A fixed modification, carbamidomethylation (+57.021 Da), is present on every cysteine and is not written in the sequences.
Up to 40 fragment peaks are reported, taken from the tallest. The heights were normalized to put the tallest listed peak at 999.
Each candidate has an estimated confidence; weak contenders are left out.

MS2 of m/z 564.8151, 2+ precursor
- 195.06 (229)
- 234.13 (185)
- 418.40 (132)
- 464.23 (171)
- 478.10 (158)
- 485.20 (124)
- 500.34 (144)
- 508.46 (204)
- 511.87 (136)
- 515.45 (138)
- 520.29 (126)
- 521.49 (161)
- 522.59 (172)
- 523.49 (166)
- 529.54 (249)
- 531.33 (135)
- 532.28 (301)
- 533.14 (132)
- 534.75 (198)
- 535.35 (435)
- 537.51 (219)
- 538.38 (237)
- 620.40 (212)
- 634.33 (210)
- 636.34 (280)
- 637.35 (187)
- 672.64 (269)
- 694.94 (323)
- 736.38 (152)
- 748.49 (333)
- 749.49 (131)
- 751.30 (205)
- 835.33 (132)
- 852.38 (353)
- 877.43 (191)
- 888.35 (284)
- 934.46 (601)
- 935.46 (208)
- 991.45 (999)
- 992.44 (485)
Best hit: HGGENVAAVLR(+6)
Conf.: secure, 99%
Chemical formula: C41[13C]6H79N17O15
Calculated mass: 1127.6143 Da
Precursor mass error: +1.2 ppm
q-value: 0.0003
Protein: 2-hydroxyacyl-CoA lyase 2 (ILVBL, A1L0T0)
Location: 53-63
Organism: Homo sapiens
Precursor neutral mass: 1127.616 Da
Order not shown by the fragments: L10-R11
Marked peaks: 195.06 = b2; 464.23 = y4; 478.10 = b5-17; 535.35 = y5; 634.33 = y6; 736.38 = b8; 748.49 = y7; 749.49 = y7 iso1; 835.33 = b9; 877.43 = y8; 934.46 = y9; 935.46 = y9 iso1; 991.45 = y10; 992.44 = y10 iso1

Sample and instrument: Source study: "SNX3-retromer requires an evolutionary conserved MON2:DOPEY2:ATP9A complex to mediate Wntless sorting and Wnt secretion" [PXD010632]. Organism(s): Homo sapiens. Sample conditions: strain: RPE-1; material: cell lysate; extract: GFP nanotrap immunoprecipitation; silac channels: GFP (light), GFP-SNX3 (medium), GFP-SNX12 (heavy). The digestion used trypsin. Acquisition details: instrument LTQ Orbitrap Velos, fragmentation CID. Fragments were measured at unit resolution, so match them within 0.5 m/z.